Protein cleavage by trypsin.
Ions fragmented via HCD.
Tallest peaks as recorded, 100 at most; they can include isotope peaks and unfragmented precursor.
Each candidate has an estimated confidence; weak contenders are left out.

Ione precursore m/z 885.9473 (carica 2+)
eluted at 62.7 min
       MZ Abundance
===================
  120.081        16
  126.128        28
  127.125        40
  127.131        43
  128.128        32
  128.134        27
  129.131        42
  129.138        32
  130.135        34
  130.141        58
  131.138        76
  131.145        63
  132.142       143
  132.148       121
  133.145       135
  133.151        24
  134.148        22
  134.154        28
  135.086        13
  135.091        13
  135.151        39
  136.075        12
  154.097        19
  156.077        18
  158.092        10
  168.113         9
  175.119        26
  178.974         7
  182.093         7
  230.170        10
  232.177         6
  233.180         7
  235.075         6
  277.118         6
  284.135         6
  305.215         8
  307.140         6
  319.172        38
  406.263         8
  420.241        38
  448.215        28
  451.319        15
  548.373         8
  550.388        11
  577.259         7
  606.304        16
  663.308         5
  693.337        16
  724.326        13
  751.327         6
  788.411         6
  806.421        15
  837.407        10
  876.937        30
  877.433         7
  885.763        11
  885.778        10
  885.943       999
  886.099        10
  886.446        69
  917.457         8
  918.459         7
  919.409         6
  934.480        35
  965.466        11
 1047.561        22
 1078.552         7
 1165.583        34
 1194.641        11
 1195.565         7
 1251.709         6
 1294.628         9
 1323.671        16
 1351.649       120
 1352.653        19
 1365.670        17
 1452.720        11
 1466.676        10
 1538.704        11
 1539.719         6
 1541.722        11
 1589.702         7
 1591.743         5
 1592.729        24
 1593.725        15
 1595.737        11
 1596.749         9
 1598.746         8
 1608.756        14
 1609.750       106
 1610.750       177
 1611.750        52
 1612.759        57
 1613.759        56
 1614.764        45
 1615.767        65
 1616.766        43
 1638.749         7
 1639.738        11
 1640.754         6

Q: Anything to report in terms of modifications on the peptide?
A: Yes. Modification list: a TMTpro tag on the N-terminus.

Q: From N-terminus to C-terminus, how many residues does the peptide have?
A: It contains 13 residues.

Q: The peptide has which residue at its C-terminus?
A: The residue is arginine (R).

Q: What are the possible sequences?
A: (+304.21)-DGESLQLFEEGSR, firm, 99%

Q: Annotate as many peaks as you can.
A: 175.119 [y1], 319.172 [y3], 448.215 [y4], 577.259 [y5], 724.326 [y6], 837.407 [y7], 965.466 [y8], 1078.552 [y9], 1165.583 [y10], 1294.628 [y11], 1351.649 [y12], 420.241 [b1], 606.304 [b3], 693.337 [b4], 806.421 [b5], 934.480 [b6], 1047.561 [b7], 1194.641 [b8], 1323.671 [b9], 1452.720 [b10], 158.092 [y1-NH3], 788.411 [b5-H2O], 917.457 [b6-NH3], 876.937 [parent-H2O^2], 885.943 [parent^2], 120.081 [immonium F], 305.215 [intact tag], 126.128 [reporter ion], 127.125 [reporter ion], 127.131 [reporter ion], 128.128 [reporter ion], 128.134 [reporter ion], 129.131 [reporter ion], 129.138 [reporter ion], 130.135 [reporter ion], 130.141 [reporter ion], 131.138 [reporter ion], 131.145 [reporter ion], 132.142 [reporter ion], 132.148 [reporter ion], 133.145 [reporter ion], 133.151 [reporter ion], 134.148 [reporter ion], 134.154 [reporter ion], 135.151 [reporter ion], 877.433 [parent-H2O^2 M+1], 886.446 [parent^2 M+1], 918.459 [b6-NH3 M+1], 1352.653 [y12 M+1]

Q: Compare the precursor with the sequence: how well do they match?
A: The m/z calculates to 885.9451, so the error is +2.5 ppm.

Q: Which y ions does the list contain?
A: y1, y3, y4, y5, y6, y7, y8, y9, y10, y11 and y12.

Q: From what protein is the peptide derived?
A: Phenylalanine--tRNA ligase, mitochondrial (Fars2, Q99M01), residues 211 to 223.